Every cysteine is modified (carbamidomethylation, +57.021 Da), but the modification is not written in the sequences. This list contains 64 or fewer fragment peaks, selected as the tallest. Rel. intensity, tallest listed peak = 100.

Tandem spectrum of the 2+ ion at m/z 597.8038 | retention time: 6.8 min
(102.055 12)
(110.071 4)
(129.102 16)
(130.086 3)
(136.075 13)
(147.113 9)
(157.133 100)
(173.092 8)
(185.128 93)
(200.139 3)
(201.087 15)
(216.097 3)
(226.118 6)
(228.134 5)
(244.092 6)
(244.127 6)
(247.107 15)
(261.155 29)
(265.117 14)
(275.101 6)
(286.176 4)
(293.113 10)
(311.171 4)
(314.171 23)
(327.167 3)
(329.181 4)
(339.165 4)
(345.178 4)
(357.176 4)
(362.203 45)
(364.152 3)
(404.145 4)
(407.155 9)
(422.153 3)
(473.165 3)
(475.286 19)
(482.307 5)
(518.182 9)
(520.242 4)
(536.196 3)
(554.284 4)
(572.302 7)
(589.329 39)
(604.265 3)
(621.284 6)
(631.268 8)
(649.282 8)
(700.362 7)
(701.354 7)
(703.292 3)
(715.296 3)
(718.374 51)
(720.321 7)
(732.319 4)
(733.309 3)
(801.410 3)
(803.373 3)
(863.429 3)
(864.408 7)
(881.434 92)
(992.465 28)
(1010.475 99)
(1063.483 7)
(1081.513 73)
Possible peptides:
#1 LAEYENLTNK: 0.99
Modified residues: none; Calculated monoisotopic mass: 1193.5928 Da; Intensity explained: 90%; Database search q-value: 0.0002; Observed mass: 1193.593 Da; Residues the ladder does not order: none
Fragment assignments:
(102.055 12) = Imm-E
(110.071 4) = unknown
(129.102 16) = y1-18
(130.086 3) = y1-17
(136.075 13) = Imm-Y
(147.113 9) = y1
(157.133 100) = a2
(173.092 8) = internal AE-28
(185.128 93) = b2
(200.139 3) = internal NL-28
(201.087 15) = internal AE
(216.097 3) = internal TN
(226.118 6) = unknown
(228.134 5) = internal NL
(244.092 6) = internal EN
(244.127 6) = y2-17
(247.107 15) = unknown
(261.155 29) = y2
(265.117 14) = internal EY-28
(275.101 6) = internal EY-18
(286.176 4) = a3
(293.113 10) = internal EY
(311.171 4) = internal NLT-18
(314.171 23) = b3
(327.167 3) = unknown
(329.181 4) = internal NLT
(339.165 4) = internal ENL-18
(345.178 4) = y3-17
(357.176 4) = internal ENL
(362.203 45) = y3
(364.152 3) = internal AEY
(404.145 4) = internal EYE-18
(407.155 9) = internal YEN
(422.153 3) = internal EYE
(473.165 3) = unknown
(475.286 19) = y4
(482.307 5) = unknown
(518.182 9) = unknown
(520.242 4) = internal YENL
(536.196 3) = internal EYEN
(554.284 4) = unknown
(572.302 7) = y5-17
(589.329 39) = y5
(604.265 3) = unknown
(621.284 6) = unknown
(631.268 8) = unknown
(649.282 8) = unknown
(700.362 7) = y6-18
(701.354 7) = unknown
(703.292 3) = b6-17
(715.296 3) = unknown
(718.374 51) = y6
(720.321 7) = b6
(732.319 4) = unknown
(733.309 3) = unknown
(801.410 3) = unknown
(803.373 3) = unknown
(863.429 3) = y7-18
(864.408 7) = y7-17
(881.434 92) = y7
(992.465 28) = y8-18
(1010.475 99) = y8
(1063.483 7) = unknown
(1081.513 73) = y9

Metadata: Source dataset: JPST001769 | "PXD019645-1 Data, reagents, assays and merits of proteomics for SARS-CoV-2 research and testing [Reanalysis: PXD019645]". The data also served to build spectral libraries for DIA and PRM assays of SARS-CoV-2 proteins. Cell line proteomes, likely fractionated for deep coverage and in part stable isotope labelled; LC-MS/MS on Orbitrap Fusion Lumos; reprocessed with MaxQuant. Protein cleavage by trypsin. Spectrometer: Orbitrap Fusion Lumos.